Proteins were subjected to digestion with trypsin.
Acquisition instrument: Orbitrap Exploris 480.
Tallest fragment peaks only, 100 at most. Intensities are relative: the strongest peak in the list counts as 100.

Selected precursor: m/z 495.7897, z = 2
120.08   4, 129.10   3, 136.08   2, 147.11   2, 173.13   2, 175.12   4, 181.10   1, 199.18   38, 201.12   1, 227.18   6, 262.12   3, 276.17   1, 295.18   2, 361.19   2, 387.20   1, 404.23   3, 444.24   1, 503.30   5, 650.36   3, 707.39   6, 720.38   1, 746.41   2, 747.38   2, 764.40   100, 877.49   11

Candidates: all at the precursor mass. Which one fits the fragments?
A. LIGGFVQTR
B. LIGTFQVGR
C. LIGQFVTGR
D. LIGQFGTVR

Answer: A
The number of matched b and y ions is 9 for A, 5 for B, 5 for C and 5 for D.

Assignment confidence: very high
Marked peaks: [(120.08, "immonium F"), (175.12, "y1"), (199.18, "a2"), (227.18, "b2"), (262.12, "internal GGF"), (276.17, "y2"), (361.19, "internal GGFV"), (387.20, "y3-NH3"), (404.23, "y3"), (503.30, "y4"), (650.36, "y5"), (707.39, "y6"), (746.41, "y7-H2O"), (747.38, "y7-NH3"), (764.40, "y7"), (877.49, "y8")]